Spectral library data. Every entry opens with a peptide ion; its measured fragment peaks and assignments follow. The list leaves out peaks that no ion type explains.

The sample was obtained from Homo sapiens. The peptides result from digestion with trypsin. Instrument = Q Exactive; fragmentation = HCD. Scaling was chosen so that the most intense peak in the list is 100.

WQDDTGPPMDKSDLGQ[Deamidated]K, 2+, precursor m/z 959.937
258.145	52	y2-H2O
298.119	88	b2-NH3
315.146	58	b2
333.177	66	y3
413.147	31	b3-NH3
441.181	85	int. PPMD
446.263	81	y4
569.281	36	int. PPMDK
608.801	69	y11++
648.322	48	y6
776.421	86	y7
891.446	31	y8
1119.538	87	y10
1216.590	100	y11
1273.617	86	y12
1604.723	30	y15
Probability correct: 0.90